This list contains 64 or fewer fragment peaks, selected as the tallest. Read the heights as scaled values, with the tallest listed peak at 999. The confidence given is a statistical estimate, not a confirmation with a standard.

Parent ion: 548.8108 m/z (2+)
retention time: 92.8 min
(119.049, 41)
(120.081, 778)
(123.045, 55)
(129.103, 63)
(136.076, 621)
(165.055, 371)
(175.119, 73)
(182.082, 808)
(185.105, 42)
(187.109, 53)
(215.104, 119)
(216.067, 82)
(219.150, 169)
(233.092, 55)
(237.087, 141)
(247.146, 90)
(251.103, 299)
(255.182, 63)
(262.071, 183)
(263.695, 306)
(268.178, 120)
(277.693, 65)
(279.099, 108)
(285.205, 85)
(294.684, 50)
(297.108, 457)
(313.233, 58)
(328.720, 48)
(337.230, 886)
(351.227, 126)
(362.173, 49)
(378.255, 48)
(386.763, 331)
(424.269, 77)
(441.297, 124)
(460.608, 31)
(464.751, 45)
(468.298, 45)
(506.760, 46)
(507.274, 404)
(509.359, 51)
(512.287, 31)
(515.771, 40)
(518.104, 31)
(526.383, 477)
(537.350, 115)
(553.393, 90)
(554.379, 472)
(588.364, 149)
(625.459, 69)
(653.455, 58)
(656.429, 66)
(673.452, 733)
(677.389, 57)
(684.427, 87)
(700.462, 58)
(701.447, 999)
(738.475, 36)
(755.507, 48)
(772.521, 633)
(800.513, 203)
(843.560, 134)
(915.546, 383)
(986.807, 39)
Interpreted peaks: immonium F = 120.081, immonium Y = 136.076, y1 = 182.082, internal VD-CO = 187.109, internal VD = 215.104, internal FV-CO = 219.150, internal FV = 247.146, b2-NH3 = 268.178, b5++ = 277.693, y2-H2O = 279.099, b2 = 285.205, y2 = 297.108, b6++ = 351.227, internal FVD = 362.173, b4-NH3 = 424.269, b4 = 441.297, a5 = 526.383, b5-NH3 = 537.350, b5 = 554.379, a6 = 673.452, b6-NH3 = 684.427, b6 = 701.447, a7 = 772.521, b7 = 800.513, b8 = 915.546
Match: KRVGIFVDY
Conf.: 0.99
Alternatives: n/a
Modified residues: none
Elemental formula: C52H81N13O13
Theoretical neutral mass: 1095.6077 Da
From protein: Pyrin (MEFV, O15553)
Location: 716-724
Species: Homo sapiens
Precursor neutral mass: 1095.607 Da
Order taken from the database: K1-R2, V3-G4

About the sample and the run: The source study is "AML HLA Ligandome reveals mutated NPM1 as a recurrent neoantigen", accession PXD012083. Organism(s): Homo sapiens. Cell lysis, HLA class I capture with W6/32 or HLA-DR capture with L243 on Protein A Sepharose, acetic acid elution, MWCO filtration, C18 StageTip desalting; nanoLC-MS/MS on in-house C18 columns, Orbitrap Elite (patients) or Fusion Lumos (cell lines). The sample: material: peripheral blood mononuclear cells; clinical group: acute myeloid leukemia; extract: HLA-bound peptides (immunoprecipitation). Protease treatment was omitted before the peptides were measured. Tandem mass spectra were obtained by HCD.